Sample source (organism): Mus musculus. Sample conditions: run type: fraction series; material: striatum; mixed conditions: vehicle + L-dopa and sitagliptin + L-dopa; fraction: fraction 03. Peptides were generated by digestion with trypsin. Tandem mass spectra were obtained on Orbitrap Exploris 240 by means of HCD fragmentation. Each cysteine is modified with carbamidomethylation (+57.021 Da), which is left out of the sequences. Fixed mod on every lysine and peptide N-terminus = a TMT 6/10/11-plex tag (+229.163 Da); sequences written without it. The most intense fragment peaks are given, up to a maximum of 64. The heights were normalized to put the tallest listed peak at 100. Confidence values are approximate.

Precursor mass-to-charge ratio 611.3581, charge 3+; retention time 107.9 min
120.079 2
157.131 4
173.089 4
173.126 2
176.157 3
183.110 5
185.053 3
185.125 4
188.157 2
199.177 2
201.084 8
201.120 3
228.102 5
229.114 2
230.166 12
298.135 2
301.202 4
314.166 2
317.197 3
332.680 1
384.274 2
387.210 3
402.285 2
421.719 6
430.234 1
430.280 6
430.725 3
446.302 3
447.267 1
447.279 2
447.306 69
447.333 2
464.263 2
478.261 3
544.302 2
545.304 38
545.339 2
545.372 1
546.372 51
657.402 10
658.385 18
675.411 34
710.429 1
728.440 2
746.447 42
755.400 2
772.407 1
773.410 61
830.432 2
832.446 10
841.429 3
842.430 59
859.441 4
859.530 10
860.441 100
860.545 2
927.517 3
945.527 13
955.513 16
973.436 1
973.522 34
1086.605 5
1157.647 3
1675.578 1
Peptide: SLDLDSIIAEVKA
Reliability: almost certain
Modifications: only the fixed ones
Formula: C76[13C]8H144N16[15N]2O26
Theoretical neutral mass: 1831.0708 Da
Explained intensity: 89%
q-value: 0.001
Neutral mass: 1831.052 Da
Residues whose order the peaks leave open: K12-A13
Assigned peaks:
120.079 2 unassigned
157.131 4 int IA-CO
173.089 4 int AE-CO
173.126 2 int SI-CO
176.157 3 unassigned
183.110 5 int SI-H2O
185.053 3 unassigned
185.125 4 int IA
188.157 2 unassigned
199.177 2 unassigned
201.084 8 int AE
201.120 3 int SI
228.102 5 unassigned
229.114 2 int LD
230.166 12 cleaved tag
298.135 2 unassigned
301.202 4 unassigned
314.166 2 int IAE
317.197 3 b1
332.680 1 unassigned
384.274 2 unassigned
387.210 3 unassigned
402.285 2 a2
421.719 6 unassigned
430.234 1 unassigned
430.280 6 b2
430.725 3 unassigned
446.302 3 unassigned
447.267 1 unassigned
447.279 2 unassigned
447.306 69 y2
447.333 2 unassigned
464.263 2 unassigned
478.261 3 unassigned
544.302 2 unassigned
545.304 38 b3
545.339 2 unassigned
545.372 1 unassigned
546.372 51 y3
657.402 10 y4-H2O
658.385 18 b4
675.411 34 y4
710.429 1 unassigned
728.440 2 y5-H2O
746.447 42 y5
755.400 2 b5-H2O
772.407 1 unassigned
773.410 61 b5
830.432 2 unassigned
832.446 10 a6
841.429 3 unassigned
842.430 59 b6-H2O
859.441 4 unassigned
859.530 10 y6
860.441 100 b6
860.545 2 unassigned
927.517 3 unassigned
945.527 13 a7
955.513 16 b7-H2O
973.436 1 unassigned
973.522 34 b7
1086.605 5 b8
1157.647 3 b9
1675.578 1 unassigned